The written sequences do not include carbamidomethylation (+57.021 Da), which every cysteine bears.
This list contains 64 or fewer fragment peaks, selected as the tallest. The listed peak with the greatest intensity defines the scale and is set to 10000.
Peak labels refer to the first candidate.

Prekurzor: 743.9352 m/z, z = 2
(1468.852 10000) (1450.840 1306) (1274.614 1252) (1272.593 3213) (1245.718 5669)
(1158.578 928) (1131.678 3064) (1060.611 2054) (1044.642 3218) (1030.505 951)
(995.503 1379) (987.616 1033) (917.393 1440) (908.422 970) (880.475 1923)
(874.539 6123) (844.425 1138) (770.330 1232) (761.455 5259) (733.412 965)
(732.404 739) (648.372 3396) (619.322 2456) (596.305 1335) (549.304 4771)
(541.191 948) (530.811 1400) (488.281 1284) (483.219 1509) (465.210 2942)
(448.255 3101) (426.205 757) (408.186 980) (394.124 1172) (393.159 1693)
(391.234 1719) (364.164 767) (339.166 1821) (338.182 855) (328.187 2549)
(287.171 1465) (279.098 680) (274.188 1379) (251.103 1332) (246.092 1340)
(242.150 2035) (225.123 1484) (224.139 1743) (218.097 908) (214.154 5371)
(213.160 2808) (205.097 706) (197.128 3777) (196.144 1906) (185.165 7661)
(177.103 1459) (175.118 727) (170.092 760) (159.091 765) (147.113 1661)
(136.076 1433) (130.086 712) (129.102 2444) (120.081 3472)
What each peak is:
m/z 120.08: immonium F
m/z 129.10: y1-H2O
m/z 130.09: y1-NH3
m/z 147.11: y1
m/z 185.17: internal LV-CO
m/z 213.16: internal LV
m/z 214.15: a2
m/z 224.14: b2-H2O
m/z 225.12: b2-NH3
m/z 242.15: b2
m/z 338.18: b3-H2O
m/z 339.17: b3-NH3
m/z 391.23: y3
m/z 448.26: y4
m/z 483.22: b5-NH3
m/z 549.30: y5
m/z 596.31: b6-NH3
m/z 648.37: y6
m/z 761.46: y7
m/z 874.54: y8
m/z 987.62: y9
m/z 1044.64: y10
m/z 1131.68: y11
m/z 1245.72: y12
Call: QLNSGLLLVTGPFK
Match probability: 0.99
Elemental formula: C69H115N17O19
Mass error: +0.2 ppm
Cleavages seen: 11 of 13
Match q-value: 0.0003
Taxon: Nematostella vectensis
Observed mass: 1485.856 Da
Order not fixed by the main ion series: Q1-L2, P12-F13

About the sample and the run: Sample source (organism): Nematostella vectensis. Enzyme used for proteolysis: trypsin. The mass spectrometer used for acquisition was Q Exactive. Where isotope peaks gave a fragment's charge, it was converted to its singly charged m/z.